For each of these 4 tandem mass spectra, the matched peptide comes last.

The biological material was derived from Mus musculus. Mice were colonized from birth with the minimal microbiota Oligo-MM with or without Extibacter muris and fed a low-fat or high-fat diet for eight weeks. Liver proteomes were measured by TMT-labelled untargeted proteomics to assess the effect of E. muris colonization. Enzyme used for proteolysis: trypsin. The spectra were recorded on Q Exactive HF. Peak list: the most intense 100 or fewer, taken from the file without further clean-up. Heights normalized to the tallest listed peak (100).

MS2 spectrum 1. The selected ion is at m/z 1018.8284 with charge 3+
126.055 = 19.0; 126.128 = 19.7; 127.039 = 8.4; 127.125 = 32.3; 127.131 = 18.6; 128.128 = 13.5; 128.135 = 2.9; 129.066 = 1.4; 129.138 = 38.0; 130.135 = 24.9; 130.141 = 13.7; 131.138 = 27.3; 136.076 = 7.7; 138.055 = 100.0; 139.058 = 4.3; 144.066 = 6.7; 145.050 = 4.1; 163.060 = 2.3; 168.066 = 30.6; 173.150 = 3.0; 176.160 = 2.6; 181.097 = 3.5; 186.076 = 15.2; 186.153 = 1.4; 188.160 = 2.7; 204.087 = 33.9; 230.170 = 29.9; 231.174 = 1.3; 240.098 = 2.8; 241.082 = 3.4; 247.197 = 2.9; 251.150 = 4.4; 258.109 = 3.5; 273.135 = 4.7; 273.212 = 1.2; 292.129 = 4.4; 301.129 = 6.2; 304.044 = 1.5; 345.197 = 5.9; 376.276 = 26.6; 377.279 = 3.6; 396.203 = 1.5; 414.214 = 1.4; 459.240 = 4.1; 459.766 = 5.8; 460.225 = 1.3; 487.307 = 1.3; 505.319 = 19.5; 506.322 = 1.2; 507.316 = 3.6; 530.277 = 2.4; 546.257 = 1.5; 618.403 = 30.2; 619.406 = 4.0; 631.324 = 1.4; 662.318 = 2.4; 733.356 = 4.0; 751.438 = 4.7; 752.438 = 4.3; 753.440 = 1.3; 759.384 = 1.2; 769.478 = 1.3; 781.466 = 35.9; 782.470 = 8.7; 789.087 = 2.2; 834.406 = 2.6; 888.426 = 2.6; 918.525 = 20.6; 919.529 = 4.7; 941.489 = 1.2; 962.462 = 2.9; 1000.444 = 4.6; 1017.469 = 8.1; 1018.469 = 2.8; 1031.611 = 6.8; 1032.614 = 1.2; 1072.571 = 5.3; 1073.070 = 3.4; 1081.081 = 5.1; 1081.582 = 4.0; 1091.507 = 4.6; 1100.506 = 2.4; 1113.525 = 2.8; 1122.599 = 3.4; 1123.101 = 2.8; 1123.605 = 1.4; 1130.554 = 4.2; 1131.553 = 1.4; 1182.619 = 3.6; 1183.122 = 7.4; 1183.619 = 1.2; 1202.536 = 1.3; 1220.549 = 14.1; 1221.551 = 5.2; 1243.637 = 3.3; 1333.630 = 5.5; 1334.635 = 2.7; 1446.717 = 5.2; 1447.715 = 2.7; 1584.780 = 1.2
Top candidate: (+229.16)-DN(+892.32)ATQEEILHYLEK(+229.16) with an M+1 precursor - 0.90
Molecular formula: C124[13C]8H211N23[15N]2O56
Bonds covered: 12 of 13
Peak labels: oxonium HexNAc fragment 138.055, tag reporter 129.138, y4 781.466, oxonium HexNAc 204.087, tag reporter 127.125, oxonium HexNAc-2H2O 168.066, y3 618.403, intact tag 230.170, tag reporter 131.138, y1 376.276, tag reporter 130.135, y5 918.525, tag reporter 126.128, y2 505.319, tag reporter 127.131, oxonium HexNAc-H2O 186.076, tag reporter 130.141, tag reporter 128.128, y4 13C 782.470, imm Y 136.076, Y1^2 13C 1183.122, y6 1031.611, oxonium HexNAc fragment 144.066, internal HY 301.129, b1 345.197, y5^2 459.766, Y0^2 1081.081, y5 13C 919.529, internal HY-CO 273.135, b7-NH3 1000.444, internal LH 251.150, oxonium HexNAc fragment 13C 139.058, b8 1130.554, b2 459.240, Y0^2 13C 1081.582, y3 13C 619.406, y1 13C 377.279, Y1^2 1182.619, internal QE 258.109, b9 1243.637, tag reporter 128.135, internal QE-H2O 240.098, b8-NH3 1113.525, b6 888.426, b3 530.277, internal LHY 414.214, b8 13C 1131.553, b4 631.324, y2-H2O 487.307, intact tag 13C 231.174, y6 13C 1032.614, y2 13C 506.322, b5 759.384, Y1^2 13C2 1183.619

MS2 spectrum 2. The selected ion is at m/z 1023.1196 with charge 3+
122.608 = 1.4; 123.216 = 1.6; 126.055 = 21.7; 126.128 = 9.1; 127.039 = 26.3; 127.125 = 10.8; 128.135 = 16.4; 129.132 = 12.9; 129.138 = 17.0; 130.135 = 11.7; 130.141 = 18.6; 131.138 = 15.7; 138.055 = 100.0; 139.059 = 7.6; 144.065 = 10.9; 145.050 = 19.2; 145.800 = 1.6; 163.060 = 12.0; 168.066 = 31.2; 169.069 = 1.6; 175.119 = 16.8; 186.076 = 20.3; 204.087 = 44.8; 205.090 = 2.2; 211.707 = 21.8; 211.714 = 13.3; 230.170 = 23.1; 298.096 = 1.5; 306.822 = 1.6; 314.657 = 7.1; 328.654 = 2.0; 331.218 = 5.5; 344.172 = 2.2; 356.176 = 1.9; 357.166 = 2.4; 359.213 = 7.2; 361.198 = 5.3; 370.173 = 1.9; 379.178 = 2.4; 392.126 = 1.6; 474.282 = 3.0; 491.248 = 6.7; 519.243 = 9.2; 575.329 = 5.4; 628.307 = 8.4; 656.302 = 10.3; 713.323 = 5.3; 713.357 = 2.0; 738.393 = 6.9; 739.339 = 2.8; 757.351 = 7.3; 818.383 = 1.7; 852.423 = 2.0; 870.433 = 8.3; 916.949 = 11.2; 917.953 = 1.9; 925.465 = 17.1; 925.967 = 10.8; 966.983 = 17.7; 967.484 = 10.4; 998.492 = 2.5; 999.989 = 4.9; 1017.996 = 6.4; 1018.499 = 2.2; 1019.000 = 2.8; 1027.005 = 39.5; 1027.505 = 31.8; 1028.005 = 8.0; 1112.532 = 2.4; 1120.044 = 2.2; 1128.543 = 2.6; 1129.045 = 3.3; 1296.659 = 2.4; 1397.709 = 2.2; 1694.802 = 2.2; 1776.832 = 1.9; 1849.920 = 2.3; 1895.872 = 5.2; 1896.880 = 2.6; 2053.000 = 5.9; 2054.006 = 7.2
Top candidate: (+229.16)-EC(+57.02)HTIQN(+1216.42)YTLWR with an M+1 precursor - 0.90
Molecular formula: C125[13C]4H201N24[15N]O58S
Bonds covered: 11 of 11
Peak labels: oxonium HexNAc fragment 138.055, oxonium HexNAc 204.087, Y1^2 1027.005, Y1^2 13C 1027.505, oxonium HexNAc-2H2O 168.066, intact tag 230.170, oxonium HexNAc-H2O 186.076, tag reporter 130.141, Y0^2 925.465, tag reporter 129.138, y1 175.119, tag reporter 128.135, tag reporter 131.138, tag reporter 129.132, tag reporter 130.135, oxonium HexNAc fragment 144.065, tag reporter 127.125, Y0^2 13C 925.967, b3 656.302, b2 519.243, tag reporter 126.128, a3 628.307, b5 870.433, Y1^2 13C2 1028.005, oxonium HexNAc fragment 13C 139.059, b4 757.351, b1 359.213, Y1 13C 2054.006, y5 738.393, a2 491.248, Y1 2053.000, a1 331.218, y4 575.329, y2 361.198, Y2^2 13C 1129.045, y3 474.282, b4-H2O 739.339, Y2^2 1128.543, b6 998.492, b4^2 379.178, b7 1112.532, Y0 1849.920, y2-NH3 344.172, oxonium HexNAc 13C 205.090, b3^2 328.654, b4-H2O^2 370.173, oxonium HexNAc-2H2O 13C 169.069, internal C(+57.02)H 298.096

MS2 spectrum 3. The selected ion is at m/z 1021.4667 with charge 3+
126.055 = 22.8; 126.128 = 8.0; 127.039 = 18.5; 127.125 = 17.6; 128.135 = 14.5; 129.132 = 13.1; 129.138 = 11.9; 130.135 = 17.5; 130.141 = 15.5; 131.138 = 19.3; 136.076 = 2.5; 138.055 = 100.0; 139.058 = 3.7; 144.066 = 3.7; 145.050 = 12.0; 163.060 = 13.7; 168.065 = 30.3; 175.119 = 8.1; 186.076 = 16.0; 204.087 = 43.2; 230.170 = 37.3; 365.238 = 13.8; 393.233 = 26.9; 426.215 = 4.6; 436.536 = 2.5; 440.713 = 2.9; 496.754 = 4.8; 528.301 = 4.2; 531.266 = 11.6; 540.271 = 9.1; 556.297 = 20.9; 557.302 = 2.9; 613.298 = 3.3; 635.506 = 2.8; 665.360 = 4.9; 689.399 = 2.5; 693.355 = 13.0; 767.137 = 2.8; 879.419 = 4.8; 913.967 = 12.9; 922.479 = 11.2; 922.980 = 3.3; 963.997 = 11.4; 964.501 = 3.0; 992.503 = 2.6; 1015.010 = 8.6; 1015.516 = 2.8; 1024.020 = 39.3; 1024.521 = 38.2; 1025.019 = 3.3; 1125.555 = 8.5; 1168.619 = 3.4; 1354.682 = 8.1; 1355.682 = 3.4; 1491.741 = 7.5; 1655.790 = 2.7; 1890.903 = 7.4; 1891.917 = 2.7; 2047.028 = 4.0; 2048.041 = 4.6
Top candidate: (+229.16)-YYHGELSYLN(+1216.42)VTR with an M+2 precursor - 0.90
Molecular formula: C128[13C]4H203N22[15N]O59
Bonds covered: 7 of 12
Peak labels: oxonium HexNAc fragment 138.055, oxonium HexNAc 204.087, Y1^2 1024.020, Y1^2 13C 1024.521, intact tag 230.170, oxonium HexNAc-2H2O 168.065, b1 393.233, b2 556.297, tag reporter 131.138, tag reporter 127.125, tag reporter 130.135, oxonium HexNAc-H2O 186.076, tag reporter 130.141, tag reporter 128.135, a1 365.238, tag reporter 129.132, b3 693.355, tag reporter 129.138, b7-H2O^2 531.266, Y0^2 922.479, b7^2 540.271, Y2^2 1125.555, y1 175.119, tag reporter 126.128, a3 665.360, b5 879.419, b6^2 496.754, Y1 13C 2048.041, a2 528.301, Y1 2047.028, oxonium HexNAc fragment 144.066, oxonium HexNAc fragment 13C 139.058, Y0^2 13C 922.980, Y1^2 13C2 1025.019, b2 13C 557.302, b6 992.503, imm Y 136.076

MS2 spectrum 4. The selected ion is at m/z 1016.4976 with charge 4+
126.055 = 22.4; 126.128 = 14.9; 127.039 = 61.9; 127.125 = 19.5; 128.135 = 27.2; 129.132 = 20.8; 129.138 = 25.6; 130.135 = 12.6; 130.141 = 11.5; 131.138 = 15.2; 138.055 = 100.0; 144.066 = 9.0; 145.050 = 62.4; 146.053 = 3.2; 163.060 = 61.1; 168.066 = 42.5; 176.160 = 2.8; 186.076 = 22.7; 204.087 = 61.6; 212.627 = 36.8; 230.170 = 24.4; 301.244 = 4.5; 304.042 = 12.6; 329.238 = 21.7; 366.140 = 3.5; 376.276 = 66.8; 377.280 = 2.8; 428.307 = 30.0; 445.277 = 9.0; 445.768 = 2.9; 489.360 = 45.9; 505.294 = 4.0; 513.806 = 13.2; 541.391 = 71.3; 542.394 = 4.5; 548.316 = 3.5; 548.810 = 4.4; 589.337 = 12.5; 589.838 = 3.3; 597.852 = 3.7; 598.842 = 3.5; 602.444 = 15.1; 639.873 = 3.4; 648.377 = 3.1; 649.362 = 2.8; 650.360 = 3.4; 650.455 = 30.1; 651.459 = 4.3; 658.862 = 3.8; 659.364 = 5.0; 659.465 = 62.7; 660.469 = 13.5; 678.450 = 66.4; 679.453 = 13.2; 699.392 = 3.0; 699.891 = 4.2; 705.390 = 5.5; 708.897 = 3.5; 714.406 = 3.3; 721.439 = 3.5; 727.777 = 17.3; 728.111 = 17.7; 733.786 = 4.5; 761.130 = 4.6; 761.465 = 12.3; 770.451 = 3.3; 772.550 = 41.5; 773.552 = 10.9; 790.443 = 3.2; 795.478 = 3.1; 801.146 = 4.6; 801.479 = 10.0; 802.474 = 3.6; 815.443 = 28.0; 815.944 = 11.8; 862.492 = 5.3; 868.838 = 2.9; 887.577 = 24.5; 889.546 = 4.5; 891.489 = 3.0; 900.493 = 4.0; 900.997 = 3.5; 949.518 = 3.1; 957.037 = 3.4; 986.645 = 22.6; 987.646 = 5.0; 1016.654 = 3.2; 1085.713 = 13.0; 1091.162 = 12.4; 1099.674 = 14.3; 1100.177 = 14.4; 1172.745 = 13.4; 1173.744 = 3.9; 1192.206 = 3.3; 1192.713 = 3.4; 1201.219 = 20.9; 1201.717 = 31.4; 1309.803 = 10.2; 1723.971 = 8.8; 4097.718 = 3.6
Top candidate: (+229.16)-VVLHPN(+1864.63)HSVVDIGLIK(+229.16) - 0.90
Molecular formula: C166[13C]8H290N26[15N]2O80
Bonds covered: 14 of 15
Peak labels: oxonium HexNAc fragment 138.055, b3 541.391, y1 376.276, b4 678.450, y4 659.465, oxonium HexNAc 204.087, y2 489.360, oxonium HexNAc-2H2O 168.066, y5 772.550, Y1^2 13C 1201.717, a4 650.455, b2 428.307, tag reporter 128.135, tag reporter 129.138, y6 887.577, intact tag 230.170, oxonium HexNAc-H2O 186.076, y7 986.645, b1 329.238, Y1^2 1201.219, tag reporter 129.132, tag reporter 127.125, tag reporter 131.138, y3 602.444, tag reporter 126.128, Y0^2 13C 1100.177, Y0^2 1099.674, y4 13C 660.469, y9 1172.745, b4 13C 679.453, b7^2 513.806, y8 1085.713, tag reporter 130.135, tag reporter 130.141, y5 13C 773.552, y10 1309.803, Y1^3 13C 801.479, b6^2 445.277, oxonium HexNAc fragment 144.066, b11-NH3^2 705.390, y7 13C 987.646, Y1^3 801.146, a1 301.244, b6 889.546, b3 13C 542.394, b8-NH3^2 548.810, a4 13C 651.459, b7-NH3^2 505.294, y9 13C 1173.744, b9-H2O^2 597.852, b8-H2O^2 548.316, oxonium HexHexNAc 366.140, b12^2 770.451, b13-NH3^2 790.443, Y2^3 868.838, y1 13C 377.280